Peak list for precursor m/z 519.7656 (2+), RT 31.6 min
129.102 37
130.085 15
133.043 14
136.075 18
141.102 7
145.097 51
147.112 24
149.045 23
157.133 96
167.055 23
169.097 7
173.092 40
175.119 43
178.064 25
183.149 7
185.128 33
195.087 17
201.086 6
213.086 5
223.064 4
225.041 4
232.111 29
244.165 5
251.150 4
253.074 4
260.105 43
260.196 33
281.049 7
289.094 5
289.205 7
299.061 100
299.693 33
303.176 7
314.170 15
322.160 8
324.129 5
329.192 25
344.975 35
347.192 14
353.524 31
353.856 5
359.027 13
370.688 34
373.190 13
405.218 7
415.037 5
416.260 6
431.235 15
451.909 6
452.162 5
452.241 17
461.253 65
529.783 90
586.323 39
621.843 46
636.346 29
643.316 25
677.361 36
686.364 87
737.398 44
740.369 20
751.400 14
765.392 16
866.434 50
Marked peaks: y1 at 175.119, y2 at 303.176, y3 at 416.260, y5 at 636.346, y6 at 737.398, y7 at 866.434, b2 at 173.092, a2 at 145.097, immonium Y at 136.075
Best candidate: TAETGYIQR (0.99)
Modified residues: none
Molecular formula: C44H71N13O16
Precursor mass error: +2.4 ppm
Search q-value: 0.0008

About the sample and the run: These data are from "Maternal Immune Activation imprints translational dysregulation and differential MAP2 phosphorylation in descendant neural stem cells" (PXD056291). Sample source (organism): Mus musculus. Conditions of this sample: material: neural stem cell line from fetal forebrain. Digestion of the proteins employed trypsin. Spectra from Q Exactive.